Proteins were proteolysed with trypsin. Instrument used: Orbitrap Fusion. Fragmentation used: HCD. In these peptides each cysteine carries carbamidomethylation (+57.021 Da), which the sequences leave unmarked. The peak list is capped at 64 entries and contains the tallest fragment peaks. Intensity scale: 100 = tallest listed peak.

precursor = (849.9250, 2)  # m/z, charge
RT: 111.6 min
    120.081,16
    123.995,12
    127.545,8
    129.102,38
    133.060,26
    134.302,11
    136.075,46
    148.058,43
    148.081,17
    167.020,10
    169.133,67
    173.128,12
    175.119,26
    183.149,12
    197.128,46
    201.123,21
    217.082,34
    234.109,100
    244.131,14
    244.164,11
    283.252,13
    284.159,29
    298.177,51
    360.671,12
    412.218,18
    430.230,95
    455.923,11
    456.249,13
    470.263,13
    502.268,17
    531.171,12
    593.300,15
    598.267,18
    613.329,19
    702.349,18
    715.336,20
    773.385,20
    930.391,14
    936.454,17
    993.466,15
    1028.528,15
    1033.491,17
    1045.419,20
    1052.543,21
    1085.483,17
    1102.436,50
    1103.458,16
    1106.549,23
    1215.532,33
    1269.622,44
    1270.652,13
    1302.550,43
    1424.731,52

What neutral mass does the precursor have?
The calculation (m/z − 1.00728) × 2 returns 1697.835 Da.

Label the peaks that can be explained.
133.060 [y1+], 234.109 [y2+], 430.230 [y4+], 593.300 [y5+], 502.268 [b4+], 702.349 [b6+], 773.385 [b7+], 936.454 [b8+], 1106.549 [b10+], 1269.622 [b11+], 217.082 [y2-NH3+], 412.218 [y4-H2O+], 298.177 [int PVT], 136.075 [immonium Y]

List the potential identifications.
1. MKEIAEAYLGYPVTN, secure, 98%

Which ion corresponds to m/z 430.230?
At m/z 430.230: y4+, corresponding to the last 4 residues (PVTN), charge 1+.

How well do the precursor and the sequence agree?
The calculated m/z is 849.9240, so the error is +1.2 ppm.

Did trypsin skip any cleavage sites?
The number of missed sites is 1: after K2.